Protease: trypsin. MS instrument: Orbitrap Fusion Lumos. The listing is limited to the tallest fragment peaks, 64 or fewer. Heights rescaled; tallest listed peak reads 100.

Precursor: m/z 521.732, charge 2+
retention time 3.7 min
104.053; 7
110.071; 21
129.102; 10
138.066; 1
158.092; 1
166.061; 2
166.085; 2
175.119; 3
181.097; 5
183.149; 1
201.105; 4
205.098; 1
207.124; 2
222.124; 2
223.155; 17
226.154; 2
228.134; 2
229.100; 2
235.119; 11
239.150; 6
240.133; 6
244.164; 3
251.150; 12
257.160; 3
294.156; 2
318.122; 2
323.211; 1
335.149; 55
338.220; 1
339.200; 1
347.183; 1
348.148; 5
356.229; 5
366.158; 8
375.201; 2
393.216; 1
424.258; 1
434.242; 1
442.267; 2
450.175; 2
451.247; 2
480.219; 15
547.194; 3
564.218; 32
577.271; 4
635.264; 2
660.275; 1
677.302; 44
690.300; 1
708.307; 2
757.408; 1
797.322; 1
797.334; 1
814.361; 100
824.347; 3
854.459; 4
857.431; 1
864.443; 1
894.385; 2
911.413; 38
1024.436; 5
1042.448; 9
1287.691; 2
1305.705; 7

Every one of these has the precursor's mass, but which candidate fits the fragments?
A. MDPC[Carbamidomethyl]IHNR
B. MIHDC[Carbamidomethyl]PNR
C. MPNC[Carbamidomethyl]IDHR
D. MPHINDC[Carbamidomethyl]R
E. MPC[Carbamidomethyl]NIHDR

MPHINDC[Carbamidomethyl]R, listed as D. Matched b and y ions stand at 2 for A, 2 for B, 4 for C, 10 for D and 4 for E.

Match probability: 99%
Fragment annotation: {"175.119": "y1", "335.149": "y2", "450.175": "y3", "564.218": "y4", "677.302": "y5", "814.361": "y6", "911.413": "y7", "229.100": "b2", "366.158": "b3", "708.307": "b6", "158.092": "y1-NH3", "318.122": "y2-NH3", "547.194": "y4-NH3", "660.275": "y5-NH3", "797.334": "y6-NH3", "894.385": "y7-NH3", "348.148": "b3-H2O", "690.300": "b6-H2O", "201.105": "a2", "1042.448": "precursor", "207.124": "int. PH-CO", "223.155": "int. HI-CO", "228.134": "int. IN", "235.119": "int. PH", "251.150": "int. HI", "480.219": "int. HIND", "577.271": "int. PHIND", "104.053": "immonium M", "110.071": "immonium H"}